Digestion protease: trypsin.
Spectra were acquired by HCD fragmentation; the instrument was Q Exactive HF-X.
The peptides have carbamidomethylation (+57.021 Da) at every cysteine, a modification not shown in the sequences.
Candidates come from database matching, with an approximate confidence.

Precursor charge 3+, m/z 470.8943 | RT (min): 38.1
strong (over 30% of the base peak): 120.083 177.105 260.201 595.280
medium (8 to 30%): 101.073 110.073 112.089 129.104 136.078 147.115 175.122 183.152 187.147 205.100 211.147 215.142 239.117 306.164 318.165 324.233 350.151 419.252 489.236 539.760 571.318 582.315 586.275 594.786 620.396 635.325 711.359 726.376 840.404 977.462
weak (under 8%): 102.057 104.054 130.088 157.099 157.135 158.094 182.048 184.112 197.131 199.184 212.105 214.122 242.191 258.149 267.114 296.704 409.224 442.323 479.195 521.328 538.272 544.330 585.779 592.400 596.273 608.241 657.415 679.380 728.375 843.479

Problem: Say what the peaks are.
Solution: 175.122 (y1 +R), 306.164 (y2 +M), 419.252 (y3 +L), 582.315 (y4 +Y), 711.359 (y5 +E), 840.404 (y6 +E), 977.462 (y7 +H), 489.236 (y7²⁺), 539.760 (y8²⁺ +T), 205.100 (b2 +GF), 158.094 (y1-NH3), 594.786 (y9-H2O²⁺), 595.280 (y9-NH3²⁺), 177.105 (a2), 239.117 (int. TH), 267.114 (int. HE), 101.073 (imm(Q)), 102.057 (imm(E)), 104.054 (imm(M)), 110.073 (imm(H)), 112.089 (imm(R-NH3)), 120.083 (imm(F)), 136.078 (imm(Y))

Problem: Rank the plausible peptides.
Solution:
1. GFQTHEEYLMR (secure)

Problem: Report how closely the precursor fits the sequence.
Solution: Taking 470.8872 as the calculated m/z, the error equals +15.1 ppm.

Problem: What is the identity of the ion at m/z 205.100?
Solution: mz=205.100; ion=b2; description=the first 2 residues (GF), charge 1+

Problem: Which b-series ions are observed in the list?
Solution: b2.